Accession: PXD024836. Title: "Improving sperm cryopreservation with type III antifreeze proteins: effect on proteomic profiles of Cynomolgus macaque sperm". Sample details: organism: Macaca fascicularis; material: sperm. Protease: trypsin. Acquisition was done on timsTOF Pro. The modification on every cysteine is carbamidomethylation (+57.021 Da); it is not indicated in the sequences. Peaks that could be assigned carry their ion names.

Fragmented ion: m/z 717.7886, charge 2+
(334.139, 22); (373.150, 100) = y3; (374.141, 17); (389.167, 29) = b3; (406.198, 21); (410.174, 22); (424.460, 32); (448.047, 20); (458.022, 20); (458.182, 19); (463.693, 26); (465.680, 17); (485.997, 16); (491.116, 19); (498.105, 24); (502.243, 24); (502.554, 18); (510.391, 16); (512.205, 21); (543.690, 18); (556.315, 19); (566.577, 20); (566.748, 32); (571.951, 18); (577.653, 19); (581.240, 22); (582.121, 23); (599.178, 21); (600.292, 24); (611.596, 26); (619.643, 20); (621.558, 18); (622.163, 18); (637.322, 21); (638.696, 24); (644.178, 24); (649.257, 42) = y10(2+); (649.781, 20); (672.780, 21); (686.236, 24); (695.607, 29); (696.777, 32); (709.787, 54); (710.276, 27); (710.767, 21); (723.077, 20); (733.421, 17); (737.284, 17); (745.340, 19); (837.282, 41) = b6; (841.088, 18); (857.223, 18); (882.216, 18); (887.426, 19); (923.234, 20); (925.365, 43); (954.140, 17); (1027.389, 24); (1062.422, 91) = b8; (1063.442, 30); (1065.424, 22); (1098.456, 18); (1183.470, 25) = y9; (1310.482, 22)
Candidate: HNHCCQPKPPC (very strong, 98%)
Elemental formula: C57H87N21O17S3
Calculated monoisotopic mass: 1433.5751 Da
Backbone bonds with an ion: 5 of 10
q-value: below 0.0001
Measured neutral mass: 1433.563 Da
Peptide ends: one end was not made by the enzyme